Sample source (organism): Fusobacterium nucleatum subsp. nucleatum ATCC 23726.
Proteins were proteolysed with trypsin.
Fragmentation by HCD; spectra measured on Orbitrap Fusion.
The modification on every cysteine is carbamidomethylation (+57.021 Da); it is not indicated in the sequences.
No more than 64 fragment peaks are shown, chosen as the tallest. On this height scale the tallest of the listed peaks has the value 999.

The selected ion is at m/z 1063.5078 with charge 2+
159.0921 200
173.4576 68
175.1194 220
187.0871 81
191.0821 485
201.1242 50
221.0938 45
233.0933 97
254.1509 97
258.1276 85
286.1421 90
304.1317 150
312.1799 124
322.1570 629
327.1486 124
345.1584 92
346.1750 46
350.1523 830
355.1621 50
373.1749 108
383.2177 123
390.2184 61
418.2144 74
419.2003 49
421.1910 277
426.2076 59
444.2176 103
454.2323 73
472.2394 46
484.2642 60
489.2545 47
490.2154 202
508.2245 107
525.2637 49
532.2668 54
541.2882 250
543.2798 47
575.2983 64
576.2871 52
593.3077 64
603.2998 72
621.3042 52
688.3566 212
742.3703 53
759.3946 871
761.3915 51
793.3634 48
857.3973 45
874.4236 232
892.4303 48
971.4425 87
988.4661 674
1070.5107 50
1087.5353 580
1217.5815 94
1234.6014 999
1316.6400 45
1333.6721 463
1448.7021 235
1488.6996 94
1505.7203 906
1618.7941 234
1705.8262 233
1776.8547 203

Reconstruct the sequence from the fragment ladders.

From precursor m/z 1063.5078 and charge 2+, the neutral mass comes to 2125.001 Da.

Beginning at water plus a proton (19.018), read the y ions from the C-terminus:
y1 175.1194: +156.1016 = R
y2 312.1799: +137.0605 = H
y3 383.2177: +71.0378 = A
y4 484.2642: +101.0465 = T
y5 541.2882: +57.0240 = G
y6 688.3566: +147.0684 = F
y7 759.3946: +71.0380 = A
y8 874.4236: +115.0290 = D
y9 988.4661: +114.0425 = N
y10 1087.5353: +99.0692 = V
y11 1234.6014: +147.0661 = F
y12 1333.6721: +99.0707 = V
y13 1448.7021: +115.0300 = D
y14 1505.7203: +57.0182 = G
y15 1618.7941: +113.0738 = L/I
y16 1705.8262: +87.0321 = S
Remaining mass between the last y ion and MH+: 420.18 = a gap that this step does not resolve

b series from the N-terminal end, starting value H+ (1.007):
b2 350.1523: +349.1450 = a gap consistent with W + Y
b3 421.1910: +71.0387 = A
b4 508.2245: +87.0335 = S
b5 621.3042: +113.0797 = L/I
b7 793.3634: +172.0592 = a gap consistent with D + G
b8 892.4303: +99.0669 = V

Together the steps give (349.1450 Da)ASLGDVFVNDAFGTAHR, with each open stretch written as its mass. L stands for leucine or isoleucine, which have the same mass.

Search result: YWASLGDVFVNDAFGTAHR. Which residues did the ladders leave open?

- YW: calculated 349.143, observed 349.1450
Calculated mass 2125.002 Da; observed 2125.001 Da.

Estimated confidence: 99%
Labelled peaks: 175.1194 (y1 +R), 312.1799 (y2 +H), 383.2177 (y3 +A), 484.2642 (y4 +T), 541.2882 (y5 +G), 688.3566 (y6 +F), 759.3946 (y7 +A), 874.4236 (y8 +D), 988.4661 (y9 +N), 1087.5353 (y10 +V), 1234.6014 (y11 +F), 1333.6721 (y12 +V), 1448.7021 (y13 +D), 1505.7203 (y14 +G), 1618.7941 (y15 +L), 1705.8262 (y16 +S), 350.1523 (b2 +YW), 421.1910 (b3 +A), 508.2245 (b4 +S), 621.3042 (b5 +L), 793.3634 (b7 +GD), 892.4303 (b8 +V), 742.3703 (y7-NH3), 857.3973 (y8-NH3), 971.4425 (y9-NH3), 1070.5107 (y10-NH3), 1217.5815 (y11-NH3), 1316.6400 (y12-NH3), 1488.6996 (y14-NH3), 490.2154 (b4-H2O), 603.2998 (b5-H2O), 322.1570 (a2), 593.3077 (a5), 201.1242 (int. SL), 258.1276 (int. WA), 286.1421 (int. LGD), 327.1486 (int. WAS-H2O), 345.1584 (int. WAS), 373.1749 (int. SLGD), 159.0921 (imm. W)